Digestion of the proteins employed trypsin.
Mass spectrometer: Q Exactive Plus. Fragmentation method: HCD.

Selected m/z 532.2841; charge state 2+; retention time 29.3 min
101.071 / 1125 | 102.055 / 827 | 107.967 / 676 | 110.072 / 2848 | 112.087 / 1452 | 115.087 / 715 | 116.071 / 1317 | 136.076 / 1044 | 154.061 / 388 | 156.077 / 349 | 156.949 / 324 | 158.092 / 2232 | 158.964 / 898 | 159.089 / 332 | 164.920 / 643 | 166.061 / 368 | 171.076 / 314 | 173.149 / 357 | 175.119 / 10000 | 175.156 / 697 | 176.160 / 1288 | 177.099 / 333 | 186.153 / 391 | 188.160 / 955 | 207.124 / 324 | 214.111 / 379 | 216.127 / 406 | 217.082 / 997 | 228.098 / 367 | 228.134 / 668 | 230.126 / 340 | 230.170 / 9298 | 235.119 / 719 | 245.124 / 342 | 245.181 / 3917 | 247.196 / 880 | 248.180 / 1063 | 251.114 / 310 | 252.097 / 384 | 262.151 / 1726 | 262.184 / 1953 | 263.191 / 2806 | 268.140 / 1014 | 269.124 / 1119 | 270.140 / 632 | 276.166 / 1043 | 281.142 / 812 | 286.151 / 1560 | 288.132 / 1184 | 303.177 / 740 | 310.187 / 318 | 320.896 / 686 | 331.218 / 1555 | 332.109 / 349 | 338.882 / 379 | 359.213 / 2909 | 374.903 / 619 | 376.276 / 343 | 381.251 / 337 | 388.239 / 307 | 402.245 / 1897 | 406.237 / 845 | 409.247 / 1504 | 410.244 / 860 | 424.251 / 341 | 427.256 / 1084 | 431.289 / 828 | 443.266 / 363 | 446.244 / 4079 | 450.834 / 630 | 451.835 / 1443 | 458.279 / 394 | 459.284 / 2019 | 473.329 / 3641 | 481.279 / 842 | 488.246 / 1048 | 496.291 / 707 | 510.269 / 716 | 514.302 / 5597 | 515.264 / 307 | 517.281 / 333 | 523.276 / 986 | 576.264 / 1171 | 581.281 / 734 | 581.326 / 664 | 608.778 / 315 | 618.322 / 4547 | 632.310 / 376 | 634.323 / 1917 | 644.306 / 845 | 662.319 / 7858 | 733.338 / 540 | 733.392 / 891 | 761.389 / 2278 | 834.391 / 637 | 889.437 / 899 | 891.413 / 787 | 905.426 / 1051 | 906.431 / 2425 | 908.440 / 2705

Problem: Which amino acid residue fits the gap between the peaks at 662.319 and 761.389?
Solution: With a residue mass of 99.068, valine (V) matches the gap of 99.070.

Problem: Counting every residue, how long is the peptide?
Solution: Residue count: 7.

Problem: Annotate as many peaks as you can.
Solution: 101.071: imm Q, 102.055: imm E, 112.087: imm R-NH3, 158.092: y1-NH3, 175.119: y1, 230.170: whole tag, 286.151: y2-NH3, 303.177: y2, 331.218: b1, 332.109: int. DSE, 402.245: y3, 446.244: b2, 515.264: b3-H2O, 523.276: prec-H2O²⁺, 618.322: y5, 634.323: a4, 644.306: b4-H2O, 662.319: b4, 733.338: y6, 733.392: a5, 761.389: b5, 889.437: b6

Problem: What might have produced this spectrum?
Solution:
1) (tmt)-TDSEVQR 90%

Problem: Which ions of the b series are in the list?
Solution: b1, b2, b4, b5 and b6.

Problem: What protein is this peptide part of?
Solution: Zinc finger protein 638 (Znf638, Q61464), residues 1080 to 1086 (not unique: other genes encoding it, 1).

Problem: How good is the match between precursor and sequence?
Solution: Calculation gives m/z 532.2827, hence an error of +2.6 ppm.

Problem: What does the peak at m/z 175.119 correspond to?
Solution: m/z 175.119 = y1; the last residue (R), charge 1+.